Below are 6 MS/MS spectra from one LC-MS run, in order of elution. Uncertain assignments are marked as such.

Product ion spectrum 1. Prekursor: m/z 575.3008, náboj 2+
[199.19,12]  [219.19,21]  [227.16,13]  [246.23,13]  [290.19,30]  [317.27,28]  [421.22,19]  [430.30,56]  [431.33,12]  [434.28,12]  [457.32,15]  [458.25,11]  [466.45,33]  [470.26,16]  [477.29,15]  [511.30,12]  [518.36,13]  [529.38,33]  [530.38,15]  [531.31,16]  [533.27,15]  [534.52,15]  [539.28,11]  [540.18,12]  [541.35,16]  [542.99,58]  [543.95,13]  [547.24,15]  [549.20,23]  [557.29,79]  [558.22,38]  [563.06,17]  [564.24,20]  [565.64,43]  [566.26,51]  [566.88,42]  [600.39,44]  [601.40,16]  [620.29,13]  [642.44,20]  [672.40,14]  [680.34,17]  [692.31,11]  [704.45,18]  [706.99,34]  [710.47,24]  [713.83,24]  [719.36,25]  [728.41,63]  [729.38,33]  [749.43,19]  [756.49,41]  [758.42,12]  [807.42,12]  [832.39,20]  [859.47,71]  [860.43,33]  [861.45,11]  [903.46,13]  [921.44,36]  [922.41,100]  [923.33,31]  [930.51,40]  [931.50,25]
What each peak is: y2 +AR 246.23, y3 +A 317.27, y4 +L 430.30, y5 +V 529.38, y6 +A 600.39, y7 +Q 728.41, y8 +M 859.47, y9 +A 930.51, b2 +M(ox)A 219.19, b3 +A 290.19, b4 +M 421.22, b5 +Q 549.20, b6 +A 620.29, b7 +V 719.36, b8 +L 832.39, b9 +A 903.46, b5-H2O 531.31, prec-H2O^2 565.64, y4 M+1 431.33, y5 M+1 530.38, y6 M+1 601.40, y7 M+1 729.38, y8 M+1 860.43, y9 M+1 931.50
Interpretation: M(ox)AAMQAVLAAR as its M+1 isotope
Probability: 0.99
Close rivals: n/a
Backbone bonds with an ion: 8 of 10

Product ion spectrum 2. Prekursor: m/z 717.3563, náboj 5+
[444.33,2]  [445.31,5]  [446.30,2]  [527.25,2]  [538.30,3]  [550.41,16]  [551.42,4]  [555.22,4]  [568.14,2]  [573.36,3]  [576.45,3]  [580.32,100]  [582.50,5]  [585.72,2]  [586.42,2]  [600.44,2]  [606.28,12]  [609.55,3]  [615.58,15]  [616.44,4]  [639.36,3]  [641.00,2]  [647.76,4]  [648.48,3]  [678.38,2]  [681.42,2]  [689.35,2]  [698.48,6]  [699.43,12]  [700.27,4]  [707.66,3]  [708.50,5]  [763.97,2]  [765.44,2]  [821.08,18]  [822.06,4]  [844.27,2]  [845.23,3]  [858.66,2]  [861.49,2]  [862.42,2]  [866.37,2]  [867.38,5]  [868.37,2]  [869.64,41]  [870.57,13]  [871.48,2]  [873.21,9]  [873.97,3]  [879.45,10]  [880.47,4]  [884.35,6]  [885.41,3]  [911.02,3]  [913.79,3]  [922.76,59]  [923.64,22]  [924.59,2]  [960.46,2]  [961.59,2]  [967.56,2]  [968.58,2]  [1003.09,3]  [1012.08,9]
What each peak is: y14^2 821.08, y15^2 +P 869.64, y15^3 580.32, y17^2 +WV 1012.08, b15^2 873.21, b16^2 +V 922.76, b16^3 615.58
Interpretation: AHVLTQQDKEHIGTWVPPEEDPNLDDKGQQR as its M+2 isotope
Probability: 0.80
Close rivals: n/a

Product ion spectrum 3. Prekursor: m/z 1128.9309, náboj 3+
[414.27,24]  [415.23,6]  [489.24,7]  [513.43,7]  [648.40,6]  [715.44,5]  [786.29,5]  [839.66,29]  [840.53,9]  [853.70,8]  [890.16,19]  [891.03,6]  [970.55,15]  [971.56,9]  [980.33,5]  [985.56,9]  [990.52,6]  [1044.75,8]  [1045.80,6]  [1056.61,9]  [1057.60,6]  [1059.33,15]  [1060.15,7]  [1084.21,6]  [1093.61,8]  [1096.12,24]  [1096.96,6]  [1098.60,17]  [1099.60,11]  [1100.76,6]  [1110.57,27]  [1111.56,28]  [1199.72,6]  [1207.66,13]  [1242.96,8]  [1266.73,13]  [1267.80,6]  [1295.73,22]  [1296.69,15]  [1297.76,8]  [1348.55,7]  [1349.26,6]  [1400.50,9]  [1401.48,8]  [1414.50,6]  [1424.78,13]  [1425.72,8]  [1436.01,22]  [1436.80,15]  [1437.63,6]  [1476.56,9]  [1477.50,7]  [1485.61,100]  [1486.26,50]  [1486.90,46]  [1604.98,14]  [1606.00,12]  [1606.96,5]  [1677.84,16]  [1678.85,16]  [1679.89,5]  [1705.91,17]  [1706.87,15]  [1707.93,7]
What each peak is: y4 414.27, y5 +V 513.43, y11 985.56, y12 +A 1056.61, y15 +PAA 1295.73, y15^2 648.40, y16 +E 1424.78, y19 +PGV 1677.84, y19^2 839.66, y20^2 +T 890.16, y24^2 1059.33, y28^2 1242.96, y33^2 1414.50, b13 970.55, b14 +K 1098.60, b16 +PA 1266.73, b21 1705.91, b21^2 853.70, b24^2 +PGV 980.33, b25^2 +E 1044.75, b29^2 1199.72, b34^2 1400.50, b35^2 +A 1436.01, b36^2 +V 1485.61, y13-NH3 1110.57, b26-H2O^2 1084.21, b36-H2O^2 1476.56, b39^2 or b20 1604.98, y4 M+1 415.23, b13 M+1 971.56, y12 M+1 1057.60, b14 M+1 1099.60, b16 M+1 1267.80, y15 M+1 1296.69, y16 M+1 1425.72, y19 M+1 1678.85, b21 M+1 1706.87
Interpretation: TAAAAAVGSGAAAKPAPAGITPGVEPAAAGSDAAAVPAAR as its M+2 isotope
Probability: 0.90
Close rivals: n/a
Backbone bonds with an ion: 14 of 39

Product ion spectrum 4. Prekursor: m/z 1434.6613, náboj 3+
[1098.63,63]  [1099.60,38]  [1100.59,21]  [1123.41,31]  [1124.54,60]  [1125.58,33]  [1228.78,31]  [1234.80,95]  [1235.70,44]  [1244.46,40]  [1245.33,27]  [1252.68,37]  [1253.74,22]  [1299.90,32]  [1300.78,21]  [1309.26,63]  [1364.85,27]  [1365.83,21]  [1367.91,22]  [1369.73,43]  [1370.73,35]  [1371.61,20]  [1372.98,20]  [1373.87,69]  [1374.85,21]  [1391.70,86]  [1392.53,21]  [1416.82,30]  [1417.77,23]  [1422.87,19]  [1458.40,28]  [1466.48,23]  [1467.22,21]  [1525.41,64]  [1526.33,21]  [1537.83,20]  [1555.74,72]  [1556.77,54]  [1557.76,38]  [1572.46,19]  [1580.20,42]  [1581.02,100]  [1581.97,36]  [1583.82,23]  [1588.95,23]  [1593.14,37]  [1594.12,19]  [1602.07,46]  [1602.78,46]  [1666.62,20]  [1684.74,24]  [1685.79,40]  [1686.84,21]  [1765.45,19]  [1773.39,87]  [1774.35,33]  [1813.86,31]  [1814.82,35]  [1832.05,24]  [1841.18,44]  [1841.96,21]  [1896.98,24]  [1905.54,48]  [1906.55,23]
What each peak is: y10 1098.63, y13 +AAE 1369.73, y15 +GE 1555.74, y16 +E 1684.74, y17 +E 1813.86, y27^2 1525.41, y32^2 1773.39, y38^3 1367.91, y39^3 +A 1391.70, b12 1124.54, b13 +Q 1252.68, b24^2 1309.26, b25^2 +E 1373.87, b32^2 1666.62, b35^2 +YGE 1841.18, b36^2 +E 1905.54, b25-H2O^2 1364.85, b29^2 or y15-H2O 1537.83, b35-H2O^2 or a18 1832.05, y10 M+1 1099.60, b12 M+1 1125.58, b13 M+1 1253.74, y13 M+1 1370.73, y15 M+1 1556.77, y17 M+1 1814.82
Interpretation: EAAGAAERPAAEQPPREQQ(deam)QELEEEGEAAEAGYGEEAFVR as its M+1 isotope
Probability: 0.25
Close rivals: EAAGAAERPAAEQPPREQ(deam)QQELEEEGEAAEAGYGEEAFVR as its M+1 isotope (0.25); EAAGAAERPAAEQPPREQQQ(deam)ELEEEGEAAEAGYGEEAFVR as its M+1 isotope (0.25)

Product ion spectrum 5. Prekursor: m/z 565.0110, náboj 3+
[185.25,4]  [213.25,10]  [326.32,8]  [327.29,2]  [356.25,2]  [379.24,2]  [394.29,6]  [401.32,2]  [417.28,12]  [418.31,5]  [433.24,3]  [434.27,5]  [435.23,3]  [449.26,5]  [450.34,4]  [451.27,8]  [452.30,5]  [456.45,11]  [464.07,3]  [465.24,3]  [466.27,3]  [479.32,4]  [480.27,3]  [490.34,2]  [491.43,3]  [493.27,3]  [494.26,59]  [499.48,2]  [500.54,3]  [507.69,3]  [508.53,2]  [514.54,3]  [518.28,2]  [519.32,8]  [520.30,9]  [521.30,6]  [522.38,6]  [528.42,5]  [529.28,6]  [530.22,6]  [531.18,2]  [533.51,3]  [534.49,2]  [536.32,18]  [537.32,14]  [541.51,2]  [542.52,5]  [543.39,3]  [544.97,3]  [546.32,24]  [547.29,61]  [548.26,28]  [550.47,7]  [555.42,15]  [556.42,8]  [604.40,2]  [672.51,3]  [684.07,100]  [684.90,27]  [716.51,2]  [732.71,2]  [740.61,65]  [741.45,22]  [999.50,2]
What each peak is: y3 +MQR 434.27, y5 +AV 604.40, y9^2 542.52, y11^2 +PW 684.07, y11^3 456.45, y12^2 +L 740.61, y12^3 494.26, b2 +LV 213.25, b3 +L 326.32, b9^2 544.97, y3-NH3 417.28, a2 185.25, b9-NH3^2 or b9-H2O^2 536.32, y3-NH3 M+1 418.31
Interpretation: LVLPWRPLLAVMQR as its M+1 isotope
Probability: 0.98
Close rivals: n/a
Backbone bonds with an ion: 5 of 13

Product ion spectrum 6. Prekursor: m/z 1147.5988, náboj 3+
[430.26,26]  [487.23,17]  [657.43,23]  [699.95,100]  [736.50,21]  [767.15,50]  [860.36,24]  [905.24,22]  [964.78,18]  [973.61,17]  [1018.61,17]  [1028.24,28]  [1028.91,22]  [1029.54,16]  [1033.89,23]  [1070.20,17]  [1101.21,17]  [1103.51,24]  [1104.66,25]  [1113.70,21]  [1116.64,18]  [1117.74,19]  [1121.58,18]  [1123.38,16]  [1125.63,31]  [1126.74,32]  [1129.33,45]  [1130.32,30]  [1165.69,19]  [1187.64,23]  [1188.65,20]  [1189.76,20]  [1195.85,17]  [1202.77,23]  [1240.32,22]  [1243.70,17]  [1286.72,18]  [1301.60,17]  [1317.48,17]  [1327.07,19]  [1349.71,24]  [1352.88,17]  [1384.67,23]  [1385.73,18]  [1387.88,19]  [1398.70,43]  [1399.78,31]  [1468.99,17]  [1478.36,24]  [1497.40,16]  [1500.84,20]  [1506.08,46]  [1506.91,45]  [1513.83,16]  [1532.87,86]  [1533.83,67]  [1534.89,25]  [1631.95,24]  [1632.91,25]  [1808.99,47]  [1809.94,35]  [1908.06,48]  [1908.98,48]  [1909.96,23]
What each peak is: y4 430.26, y5 +G 487.23, y7 +GI 657.43, y10 +TFL 1018.61, y11 +F 1165.69, y15 1532.87, y15^2 767.15, y16 +V 1631.95, y22^2 1121.58, y25^2 +EDF 1317.48, y26^2 +A 1352.88, b7 736.50, b17 1808.99, b17^2 905.24, b18 +V 1908.06, b29^2 1506.08, y24-H2O^2 1243.70, b22-H2O^2 1129.33, b23-H2O^2 1202.77, y15 M+1 1533.83, y16 M+1 1632.91, b17 M+1 1809.94, b18 M+1 1908.98
Interpretation: VIEPLLAAEDFSFYGGVVPQAAFTFLGIGDPAK as its M+1 isotope
Probability: 0.90
Close rivals: n/a
Backbone bonds with an ion: 10 of 32

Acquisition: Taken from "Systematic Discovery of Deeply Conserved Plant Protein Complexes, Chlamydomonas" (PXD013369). Sample from Chlamydomonas reinhardtii. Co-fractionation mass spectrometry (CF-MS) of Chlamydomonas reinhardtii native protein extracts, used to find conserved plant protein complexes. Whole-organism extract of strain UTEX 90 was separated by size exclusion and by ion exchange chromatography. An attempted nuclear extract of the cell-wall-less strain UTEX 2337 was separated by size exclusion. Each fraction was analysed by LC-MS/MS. Sample details: run type: fraction series; material: whole cells; fraction: 50. Digestion was done with trypsin. Fragmentation was done with CID. Fragment m/z values are accurate only to about 0.5.